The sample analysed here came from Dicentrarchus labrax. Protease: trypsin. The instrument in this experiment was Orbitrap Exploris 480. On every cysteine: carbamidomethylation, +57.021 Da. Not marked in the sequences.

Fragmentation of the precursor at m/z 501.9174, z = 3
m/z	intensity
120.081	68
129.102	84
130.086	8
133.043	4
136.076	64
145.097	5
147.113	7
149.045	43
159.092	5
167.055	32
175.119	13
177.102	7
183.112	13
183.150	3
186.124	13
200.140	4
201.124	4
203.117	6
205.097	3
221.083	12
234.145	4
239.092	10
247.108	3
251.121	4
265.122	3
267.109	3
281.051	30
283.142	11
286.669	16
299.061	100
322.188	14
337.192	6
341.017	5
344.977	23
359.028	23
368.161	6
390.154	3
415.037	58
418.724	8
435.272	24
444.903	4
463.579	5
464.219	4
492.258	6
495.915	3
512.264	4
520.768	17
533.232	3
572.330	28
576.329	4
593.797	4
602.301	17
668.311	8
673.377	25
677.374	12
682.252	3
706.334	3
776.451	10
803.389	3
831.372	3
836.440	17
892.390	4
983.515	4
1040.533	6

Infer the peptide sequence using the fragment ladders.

Since the precursor at m/z 501.9174 has charge 3+, its neutral mass is 1502.730 Da.

y ions, from the C-terminus, starting at water plus a proton (19.018):
y1 175.119: +156.101 = R
y2 322.188: +147.069 = F
y3 435.272: +113.084 = L/I
y4 572.330: +137.058 = H
y5 673.377: +101.047 = T
y6 836.440: +163.063 = Y
y7 983.515: +147.075 = F
y8 1040.533: +57.018 = G
MH+ - last y ion: 463.20 = a gap that this step does not resolve

b-ion ladder, read starting at the N-terminus, from a single proton (1.007):
b? 464.219: +463.212 = a gap that this step does not resolve
b? 668.311: +204.092 = a gap, perhaps F + G
b? 831.372: +163.061 = Y

Combined: [463.212 Da]GFYTHLFR. These steps give only the mass of each gap. Mass does not tell L from I, so L stands for either.

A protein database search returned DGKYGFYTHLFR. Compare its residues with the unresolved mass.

463.212 Da is DGKY, whose residues add up to 463.207.
Peptide mass: 1502.731 Da (calculated).

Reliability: confident, 99%
Peak annotations: 120.081 (imm(F)), 136.076 (imm(Y)), 572.330 (y_4), 673.377 (y_5), 435.272 (y_3), 836.440 (y_6), 520.768 (y_8 2+), 602.301 (y_9 2+), 286.669 (y_4 2+), 322.188 (y_2), 175.119 (y_1), 283.142 (b_3-H2O), 418.724 (y_6 2+), 668.311 (b_6), 1040.533 (y_8), 368.161 (int YGF), 337.192 (y_5 2+), 492.258 (y_7 2+), 463.579 (y_11 3+), 512.264 (y_8-NH3 2+), 593.797 (y_9-NH3 2+), 464.219 (b_4), 983.515 (y_7), 495.915 (precursor-H2O 3+), 831.372 (b_7)